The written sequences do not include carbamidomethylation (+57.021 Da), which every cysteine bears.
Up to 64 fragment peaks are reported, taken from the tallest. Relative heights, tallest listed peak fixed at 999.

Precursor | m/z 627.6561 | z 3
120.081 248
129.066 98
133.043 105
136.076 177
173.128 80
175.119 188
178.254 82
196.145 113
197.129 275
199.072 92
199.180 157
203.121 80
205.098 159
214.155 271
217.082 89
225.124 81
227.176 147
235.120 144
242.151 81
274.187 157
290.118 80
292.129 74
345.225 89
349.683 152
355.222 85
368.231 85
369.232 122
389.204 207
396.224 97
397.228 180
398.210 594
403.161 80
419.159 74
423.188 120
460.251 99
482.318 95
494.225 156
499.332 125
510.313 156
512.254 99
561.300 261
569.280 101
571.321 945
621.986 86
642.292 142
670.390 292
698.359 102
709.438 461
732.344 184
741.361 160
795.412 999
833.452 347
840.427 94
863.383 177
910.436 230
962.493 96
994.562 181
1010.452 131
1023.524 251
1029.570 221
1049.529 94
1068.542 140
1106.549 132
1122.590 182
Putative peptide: QIESAMVVLDPHTGEVR - confident, 99%
Chemical formula: C80H133N23O27S | Monoisotopic mass: 1879.9462 Da | Intensity explained: 40%
Peak assignments:
y1: 175.119
y2: 274.187
y4: 460.251
y5: 561.300
y6: 698.359
y6++: 349.683
y7: 795.412
y7++: 398.210
y8: 910.436
y9: 1023.524
y10: 1122.590
b2: 242.151
y7-H2O++: 389.204
b2-NH3: 225.124
b6-H2O: 642.292
b7-H2O: 741.361
b8-H2O: 840.427
b10-H2O: 1068.542
a2: 214.155
precursor-NH3+++: 621.986
int. SAM: 290.118
int. ESAM: 419.159
Probable co-eluting peptide: FGSEYVPEGLR, charge 2, m/z 627.31; its peaks: b2 205.098, b3 292.129, y3 345.225, y5 571.321, y6 670.390, y7 833.452, y8 962.493, y9 1049.529, y10 1106.549

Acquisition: The biological material was derived from Moorella thermoacetica ATCC 39073. Recorded for this sample: strain: ATCC 39073. Protein cleavage by trypsin. The fragmentation method was HCD, and the measurements were made on Orbitrap Fusion Lumos.